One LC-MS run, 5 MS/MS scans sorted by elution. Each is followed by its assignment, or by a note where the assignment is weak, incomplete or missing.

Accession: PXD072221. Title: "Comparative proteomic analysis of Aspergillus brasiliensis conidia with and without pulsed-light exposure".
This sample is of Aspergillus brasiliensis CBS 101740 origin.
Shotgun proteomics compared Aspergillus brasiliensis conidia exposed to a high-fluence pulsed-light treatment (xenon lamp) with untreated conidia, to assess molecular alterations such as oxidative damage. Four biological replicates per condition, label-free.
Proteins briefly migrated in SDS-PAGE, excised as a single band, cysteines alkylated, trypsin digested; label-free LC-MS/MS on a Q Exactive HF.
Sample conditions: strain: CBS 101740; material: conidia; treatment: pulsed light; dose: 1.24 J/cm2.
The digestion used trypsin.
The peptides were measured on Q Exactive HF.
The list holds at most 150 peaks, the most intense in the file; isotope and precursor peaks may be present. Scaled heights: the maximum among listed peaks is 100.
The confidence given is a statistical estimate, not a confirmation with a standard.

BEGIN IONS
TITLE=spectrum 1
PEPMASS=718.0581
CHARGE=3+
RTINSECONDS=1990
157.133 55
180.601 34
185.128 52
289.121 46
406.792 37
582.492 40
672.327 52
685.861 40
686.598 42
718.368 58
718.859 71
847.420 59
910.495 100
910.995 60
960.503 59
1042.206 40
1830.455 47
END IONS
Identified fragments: 157.133 a2; 185.128 b2; 847.420 y9; 910.495 y18++; 910.995 y18++ isotope; 960.503 y10
Putative peptide: AIM[+15.9949]PIIKGHDVIAQAQSGTGK selected as M+1 60%

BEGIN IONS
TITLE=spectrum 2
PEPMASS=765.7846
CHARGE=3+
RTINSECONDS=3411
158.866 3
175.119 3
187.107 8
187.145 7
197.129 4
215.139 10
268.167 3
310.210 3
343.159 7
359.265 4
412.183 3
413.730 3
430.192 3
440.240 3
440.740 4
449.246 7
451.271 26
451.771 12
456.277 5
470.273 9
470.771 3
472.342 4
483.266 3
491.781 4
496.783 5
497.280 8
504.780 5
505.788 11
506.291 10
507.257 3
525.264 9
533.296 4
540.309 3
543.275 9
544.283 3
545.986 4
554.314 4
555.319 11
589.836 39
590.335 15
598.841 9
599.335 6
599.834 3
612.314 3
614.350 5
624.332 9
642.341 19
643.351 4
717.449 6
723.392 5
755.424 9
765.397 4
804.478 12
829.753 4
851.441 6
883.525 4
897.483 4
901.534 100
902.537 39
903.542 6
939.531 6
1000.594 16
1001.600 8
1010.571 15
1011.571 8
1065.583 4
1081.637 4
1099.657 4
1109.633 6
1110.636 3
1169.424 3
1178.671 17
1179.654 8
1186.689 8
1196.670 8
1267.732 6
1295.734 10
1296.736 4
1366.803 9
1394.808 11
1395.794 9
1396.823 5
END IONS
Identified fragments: 187.107 int VS; 187.145 a2; 197.129 b2-H2O; 215.139 b2; 310.210 b3-H2O; 343.159 int PSAS; 359.265 y3; 430.192 int PSASS; 451.271 y9++; 451.771 y9++ isotope; 456.277 b4; 470.273 b8++; 470.771 b8++ isotope; 472.342 y4; 496.783 b9-H2O++; 497.280 b9-NH3++; 505.788 b9++; 506.291 b9++ isotope; 543.275 int PSASSL; 544.283 int PSASSL isotope; 555.319 b10++; 589.836 b11-H2O++; 590.335 b11-H2O++ isotope; 598.841 b11++; 717.449 y7; 804.478 y8; 883.525 y9-H2O; 901.534 y9; 902.537 y9 isotope; 903.542 y9 2nd isotope; 939.531 b8; 1000.594 y10; 1001.600 y10 isotope; 1010.571 b9; 1011.571 b9 isotope; 1081.637 y11-H2O; 1099.657 y11; 1109.633 b10; 1110.636 b10 isotope; 1178.671 b11-H2O; 1179.654 b11-NH3; 1186.689 y12; 1196.670 b11; 1267.732 y13-H2O; 1295.734 b12; 1296.736 b12 isotope; 1366.803 a13; 1394.808 b13
Putative peptide: LTIQNR[+14.0157]QAAVSVVPSASSLVIK 85%
Modifications: methylation on R6
Precursor mass error: -0.1 ppm

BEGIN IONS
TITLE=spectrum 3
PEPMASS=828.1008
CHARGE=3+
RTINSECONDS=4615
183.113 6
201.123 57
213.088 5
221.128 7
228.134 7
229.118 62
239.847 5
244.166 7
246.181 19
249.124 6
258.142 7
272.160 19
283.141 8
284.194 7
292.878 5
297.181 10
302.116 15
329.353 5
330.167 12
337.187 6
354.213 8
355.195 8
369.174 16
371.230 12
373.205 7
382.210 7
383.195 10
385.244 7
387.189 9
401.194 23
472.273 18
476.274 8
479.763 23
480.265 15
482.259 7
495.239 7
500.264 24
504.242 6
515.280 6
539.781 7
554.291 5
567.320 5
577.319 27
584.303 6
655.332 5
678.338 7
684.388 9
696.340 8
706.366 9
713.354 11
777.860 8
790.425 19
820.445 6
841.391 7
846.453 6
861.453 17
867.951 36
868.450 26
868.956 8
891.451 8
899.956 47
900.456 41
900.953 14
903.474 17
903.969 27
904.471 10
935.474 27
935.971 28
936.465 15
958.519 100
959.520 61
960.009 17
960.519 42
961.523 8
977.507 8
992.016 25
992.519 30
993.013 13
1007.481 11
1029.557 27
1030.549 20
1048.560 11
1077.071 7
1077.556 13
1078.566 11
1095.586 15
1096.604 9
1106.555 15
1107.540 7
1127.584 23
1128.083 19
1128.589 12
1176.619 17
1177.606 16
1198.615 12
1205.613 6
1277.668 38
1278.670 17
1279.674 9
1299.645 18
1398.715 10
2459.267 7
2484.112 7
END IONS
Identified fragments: no assignments
Putative peptide: unassigned

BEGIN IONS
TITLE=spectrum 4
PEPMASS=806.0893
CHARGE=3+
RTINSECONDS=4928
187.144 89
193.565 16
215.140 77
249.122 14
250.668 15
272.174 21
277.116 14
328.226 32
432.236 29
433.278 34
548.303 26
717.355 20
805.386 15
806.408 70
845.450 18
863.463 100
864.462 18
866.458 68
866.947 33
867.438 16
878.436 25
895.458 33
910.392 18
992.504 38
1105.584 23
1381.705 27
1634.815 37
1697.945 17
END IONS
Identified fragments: 187.144 a2; 215.140 b2; 328.226 b3; 432.236 y8++; 433.278 y4; 548.303 y5; 845.450 y8-H2O; 863.463 y8; 864.462 y8 isotope; 866.458 y16++; 992.504 y9; 1105.584 y10; 1381.705 y12
Putative peptide: TILWNGPPGVFELEPFAN[+0.9840]GTKK 90%
Modifications: deamidation on N18
Precursor mass error: -0.6 ppm

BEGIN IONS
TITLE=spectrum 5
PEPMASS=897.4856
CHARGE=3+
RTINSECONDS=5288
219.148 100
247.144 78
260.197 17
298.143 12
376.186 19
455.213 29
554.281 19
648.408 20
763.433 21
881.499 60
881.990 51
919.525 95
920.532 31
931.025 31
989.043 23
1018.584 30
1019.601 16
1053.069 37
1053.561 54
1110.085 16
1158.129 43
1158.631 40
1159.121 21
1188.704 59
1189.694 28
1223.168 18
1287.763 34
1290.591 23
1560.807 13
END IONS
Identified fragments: no assignments
Putative peptide: unassigned